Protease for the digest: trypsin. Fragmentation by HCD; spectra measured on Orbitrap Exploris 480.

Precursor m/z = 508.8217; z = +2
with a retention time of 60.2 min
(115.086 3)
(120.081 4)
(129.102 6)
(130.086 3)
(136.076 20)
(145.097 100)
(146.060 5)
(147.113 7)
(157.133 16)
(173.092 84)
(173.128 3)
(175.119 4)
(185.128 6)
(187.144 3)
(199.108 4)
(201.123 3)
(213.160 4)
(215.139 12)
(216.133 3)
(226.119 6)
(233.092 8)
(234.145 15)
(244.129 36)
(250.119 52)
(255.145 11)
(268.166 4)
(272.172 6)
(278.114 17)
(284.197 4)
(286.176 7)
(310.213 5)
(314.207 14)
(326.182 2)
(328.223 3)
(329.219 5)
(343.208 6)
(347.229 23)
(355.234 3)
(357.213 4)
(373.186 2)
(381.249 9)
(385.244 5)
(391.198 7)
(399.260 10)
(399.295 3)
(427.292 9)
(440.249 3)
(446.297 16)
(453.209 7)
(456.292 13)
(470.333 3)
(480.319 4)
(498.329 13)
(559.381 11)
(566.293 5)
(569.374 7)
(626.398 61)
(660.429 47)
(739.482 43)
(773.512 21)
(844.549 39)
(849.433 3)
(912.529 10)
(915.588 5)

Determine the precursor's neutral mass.
Take the m/z, subtract 1.00728, multiply what remains by 2, and you get 1015.629 Da.

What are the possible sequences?
TAAITLVLSK
Chance of being right: 99%

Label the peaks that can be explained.
y1-H2O 129.102; y1-NH3 130.086; a2 145.097; y1 147.113; int AI-CO 157.133; b2 173.092; int LS-CO 173.128; int AI 185.128; int IT-CO 187.144; int LS 201.123; int LV 213.160; int IT 215.139; a3 216.133; b3-H2O 226.119; y2 234.145; b3 244.129; int AIT-H2O 268.166; int AIT 286.176; int ITL-H2O 310.213; int TLV 314.207; int ITL 328.223; y3-H2O 329.219; y3 347.229; b4 357.213; int AITL 399.260; int ITLV 427.292; b5-H2O 440.249; y4 446.297; y5 559.381; y6 660.429; y7 773.512; y8 844.549; y9 915.588

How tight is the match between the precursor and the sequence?
Theoretical m/z 508.8211; mass error +1.1 ppm.